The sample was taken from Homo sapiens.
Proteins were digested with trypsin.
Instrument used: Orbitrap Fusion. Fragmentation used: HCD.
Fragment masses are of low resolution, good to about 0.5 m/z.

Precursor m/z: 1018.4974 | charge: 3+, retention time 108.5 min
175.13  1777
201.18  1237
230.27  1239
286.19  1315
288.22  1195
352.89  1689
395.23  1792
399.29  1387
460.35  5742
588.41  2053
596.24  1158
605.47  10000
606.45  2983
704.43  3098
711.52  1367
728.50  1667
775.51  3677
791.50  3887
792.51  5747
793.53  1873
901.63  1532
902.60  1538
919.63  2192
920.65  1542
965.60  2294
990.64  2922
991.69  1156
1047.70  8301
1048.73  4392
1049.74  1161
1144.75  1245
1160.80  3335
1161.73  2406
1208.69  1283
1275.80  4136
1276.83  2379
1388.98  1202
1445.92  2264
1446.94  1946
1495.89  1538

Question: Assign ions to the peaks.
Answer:
175.13: y1+
352.89: b4++
395.23: y3+
460.35: b2+
588.41: y5-NH3+
605.47: y5+
606.45: y5+ isotope
704.43: b4+
775.51: b5+
791.50: y7+
901.63: y8-H2O+
902.60: y8-NH3+
919.63: y8+
920.65: y8+ isotope
965.60: b6+
990.64: y9+
991.69: y9+ isotope
1047.70: y10+
1048.73: y10+ isotope
1160.80: y11+ or b20++
1208.69: b8+
1275.80: y12+
1276.83: y12+ isotope
1388.98: y13+
1445.92: y14+
1446.94: y14+ isotope
1495.89: b11+

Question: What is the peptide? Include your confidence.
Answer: (tmt)-TEPM(ox)AW(kyn)NETADLGLDIGAQGEPLGYR - 90%

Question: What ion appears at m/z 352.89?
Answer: The peak at m/z 352.89 is b4++: the first 4 residues (TEPM), charge 2+.